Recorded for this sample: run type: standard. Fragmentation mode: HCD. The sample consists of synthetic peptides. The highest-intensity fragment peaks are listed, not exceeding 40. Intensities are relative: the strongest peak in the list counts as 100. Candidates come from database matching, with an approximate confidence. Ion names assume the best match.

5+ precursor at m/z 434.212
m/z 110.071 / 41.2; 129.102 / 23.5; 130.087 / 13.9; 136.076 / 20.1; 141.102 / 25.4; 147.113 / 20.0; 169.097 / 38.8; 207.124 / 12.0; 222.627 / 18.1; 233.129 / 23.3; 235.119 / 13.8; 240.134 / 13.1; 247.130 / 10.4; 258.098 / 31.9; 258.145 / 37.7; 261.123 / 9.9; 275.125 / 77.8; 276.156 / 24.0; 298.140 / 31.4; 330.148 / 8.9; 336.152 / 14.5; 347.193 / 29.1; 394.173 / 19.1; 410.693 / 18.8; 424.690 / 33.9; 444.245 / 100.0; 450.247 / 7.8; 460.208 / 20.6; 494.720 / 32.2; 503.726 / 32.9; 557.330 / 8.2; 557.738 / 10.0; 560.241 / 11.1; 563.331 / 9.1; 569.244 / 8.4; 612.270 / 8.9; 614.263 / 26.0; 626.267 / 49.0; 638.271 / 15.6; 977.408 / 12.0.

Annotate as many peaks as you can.
* 147.11 = y1
* 276.16 = y2
* 347.19 = y3
* 444.25 = y4
* 222.63 = y4 2+
* 557.33 = y5
* 275.13 = b2
* 614.26 = b5
* 424.69 = b7 2+
* 460.21 = b8 2+
* 503.73 = b9 2+
* 336.15 = b9 3+
* 569.24 = b10 2+
* 626.27 = b11 2+
* 129.10 = y1-H2O
* 130.09 = y1-NH3
* 258.15 = y2-H2O
* 450.25 = y8-NH3 2+
* 394.17 = b3-H2O
* 494.72 = b9-H2O 2+
* 560.24 = b10-H2O 2+
* 247.13 = a2
* 141.10 = int(PA-CO)
* 169.10 = int(PA)
* 207.12 = int(PH-CO)
* 233.13 = int(PY-CO)
* 235.12 = int(PH)
* 261.12 = int(PY)
* 298.14 = int(PAE)
* 638.27 = int(PHASMN)
* 110.07 = immonium H
* 136.08 = immonium Y

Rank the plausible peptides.
HHHAMPHASMNVPYIPAEK - 99%

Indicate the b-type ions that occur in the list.
b2, b5, b7, b8, b9, b10 and b11.

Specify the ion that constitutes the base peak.
m/z 444.245 is due to y4, that is, the last 4 residues (PAEK), charge 1+.

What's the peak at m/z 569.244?
m/z 569.244 is identified as b10 2+, representing the first 10 residues (HHHAMPHASM), charge 2+.

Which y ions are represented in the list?
y1, y2, y3, y4 and y5.